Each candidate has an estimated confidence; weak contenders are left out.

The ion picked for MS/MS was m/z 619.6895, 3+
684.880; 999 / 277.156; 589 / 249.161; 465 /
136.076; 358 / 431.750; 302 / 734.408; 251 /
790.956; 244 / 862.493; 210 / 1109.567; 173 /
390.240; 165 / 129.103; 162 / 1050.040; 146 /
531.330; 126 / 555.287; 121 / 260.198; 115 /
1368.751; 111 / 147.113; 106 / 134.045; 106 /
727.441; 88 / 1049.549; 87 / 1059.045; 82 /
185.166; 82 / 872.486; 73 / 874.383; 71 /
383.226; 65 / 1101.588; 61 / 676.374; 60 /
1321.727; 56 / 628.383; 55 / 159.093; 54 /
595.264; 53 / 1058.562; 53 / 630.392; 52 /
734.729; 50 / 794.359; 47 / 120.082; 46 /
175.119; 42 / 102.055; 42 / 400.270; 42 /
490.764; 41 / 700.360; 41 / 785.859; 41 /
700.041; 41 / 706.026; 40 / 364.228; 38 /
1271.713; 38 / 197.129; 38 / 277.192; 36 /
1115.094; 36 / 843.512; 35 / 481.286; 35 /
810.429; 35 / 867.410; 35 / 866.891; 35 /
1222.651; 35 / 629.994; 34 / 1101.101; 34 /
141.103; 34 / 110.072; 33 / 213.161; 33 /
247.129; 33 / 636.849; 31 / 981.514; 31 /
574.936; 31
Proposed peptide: LYLVPAELDRQVAELK
Match probability: 99%
Modified residues: none
Backbone bonds with an ion: 7 of 15
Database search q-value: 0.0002
From protein: Adenosylhomocysteinase (ahcY, A0A1M6EJK1)
Residues: 377-392
Neutral mass: 1856.047 Da
Interpreted peaks: E immonium 102.055; y1-H2O 129.103; Y immonium 136.076; y1 147.113; int. LV-CO 185.166; int. VP 197.129; int. LV 213.161; a2 249.161; y2 260.198; b2 277.156; b3 390.240; y12++ 684.880; y13++ 734.408; y14++ 790.956; y7 843.512; y15++ 872.486; y12 1368.751

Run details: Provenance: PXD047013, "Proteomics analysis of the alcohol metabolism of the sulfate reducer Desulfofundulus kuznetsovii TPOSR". Derived from Desulfofundulus sp. TPOSR. The sample: strain: TPOSR (DSM 110707); genome: GCF_011393055.1; material: cells; treatment: lactate (20 mM) as electron donor; time: mid-exponential phase. The digesting enzyme was trypsin. Acquisition: HCD on Orbitrap Exploris 480.